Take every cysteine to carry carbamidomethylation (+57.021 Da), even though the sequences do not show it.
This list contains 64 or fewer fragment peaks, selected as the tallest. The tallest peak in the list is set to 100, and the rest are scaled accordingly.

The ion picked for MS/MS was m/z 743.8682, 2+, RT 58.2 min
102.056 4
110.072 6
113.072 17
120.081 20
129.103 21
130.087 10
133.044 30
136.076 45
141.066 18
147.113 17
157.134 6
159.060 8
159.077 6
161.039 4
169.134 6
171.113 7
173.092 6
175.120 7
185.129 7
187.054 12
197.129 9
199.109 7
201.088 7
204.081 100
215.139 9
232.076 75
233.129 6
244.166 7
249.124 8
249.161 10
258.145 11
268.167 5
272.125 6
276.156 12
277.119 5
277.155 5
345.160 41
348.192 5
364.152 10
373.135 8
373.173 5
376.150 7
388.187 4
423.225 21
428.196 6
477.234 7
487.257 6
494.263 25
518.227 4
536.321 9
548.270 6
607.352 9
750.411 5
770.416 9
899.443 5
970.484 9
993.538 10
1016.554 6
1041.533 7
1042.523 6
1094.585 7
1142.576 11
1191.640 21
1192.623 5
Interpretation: CALTAAEYLAFEK (confidence 99%)
Modified residues: only the fixed ones
Molecular formula: C67H103N15O21S
Error: +3.0 ppm
Matched intensity: 73%
Bonds covered: 10 of 12
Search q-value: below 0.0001
Measured neutral mass: 1485.722 Da
Annotation:
102.056,Imm-E
120.081,Imm-F
129.103,y1-H2O
130.087,y1-NH3
133.044,a1
136.076,Imm-Y
147.113,y1
157.134,internal-AL-CO
173.092,internal-TA
185.129,internal-AL
197.129,internal-LT-H2O
201.088,internal-AE
204.081,a2
215.139,internal-LT
232.076,b2
249.124,internal-FE-CO
249.161,internal-YL-CO
258.145,y2-H2O
272.125,internal-AAE
276.156,y2
277.119,internal-FE
277.155,internal-YL
345.160,b3
348.192,internal-YLA
364.152,internal-AEY
373.173,internal-TAAE
423.225,y3
428.196,b4-H2O
477.234,y4-NH3
494.263,y4
607.352,y5
770.416,y6
970.484,y8
1041.533,y9
1142.576,y10

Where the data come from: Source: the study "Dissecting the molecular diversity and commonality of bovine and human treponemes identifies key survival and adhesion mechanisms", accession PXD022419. The sample was digested using trypsin. Instrument for these spectra: Q Exactive.